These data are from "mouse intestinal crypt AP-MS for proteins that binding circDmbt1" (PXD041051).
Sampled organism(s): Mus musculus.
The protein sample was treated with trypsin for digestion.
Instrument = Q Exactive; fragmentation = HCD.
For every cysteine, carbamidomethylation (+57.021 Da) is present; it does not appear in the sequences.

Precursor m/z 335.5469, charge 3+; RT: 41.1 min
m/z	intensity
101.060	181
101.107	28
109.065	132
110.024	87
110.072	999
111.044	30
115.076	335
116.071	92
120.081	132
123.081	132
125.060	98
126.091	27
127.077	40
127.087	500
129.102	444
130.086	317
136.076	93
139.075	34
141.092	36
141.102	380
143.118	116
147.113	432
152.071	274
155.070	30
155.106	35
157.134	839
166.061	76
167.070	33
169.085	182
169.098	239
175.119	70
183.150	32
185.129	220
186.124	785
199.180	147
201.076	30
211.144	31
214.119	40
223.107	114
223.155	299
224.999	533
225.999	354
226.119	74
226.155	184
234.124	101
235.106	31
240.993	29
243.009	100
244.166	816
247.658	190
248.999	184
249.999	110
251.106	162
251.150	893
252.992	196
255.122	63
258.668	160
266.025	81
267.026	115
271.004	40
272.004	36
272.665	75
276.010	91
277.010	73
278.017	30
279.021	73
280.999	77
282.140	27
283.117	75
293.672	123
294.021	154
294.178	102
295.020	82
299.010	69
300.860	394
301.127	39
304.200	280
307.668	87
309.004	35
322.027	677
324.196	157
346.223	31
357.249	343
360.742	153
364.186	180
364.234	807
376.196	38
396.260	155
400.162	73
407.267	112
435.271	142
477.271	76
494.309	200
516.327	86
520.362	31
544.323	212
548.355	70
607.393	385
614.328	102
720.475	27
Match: NVAILHLPK, high
Mods: none
Chemical formula: C47H81N13O11
Calculated mass: 1003.6179 Da
Mass error: +1.0 ppm
Intensity explained: 36%
Bonds covered: 7 of 8
Taxon: Mus musculus
Measured neutral mass: 1003.619 Da
Order not fixed by the main ion series: N1-V2
Marked peaks: {"101.107": "imm K", "110.072": "imm H", "129.102": "y1-H2O", "130.086": "y1-NH3", "147.113": "y1", "186.124": "a2", "214.119": "b2", "226.155": "y2-H2O", "244.166": "y2", "247.658": "y4^2", "304.200": "y5^2", "357.249": "y3", "360.742": "y6^2", "364.234": "int ILH", "396.260": "y7^2", "435.271": "int AILH", "494.309": "y4", "607.393": "y5", "720.475": "y6"}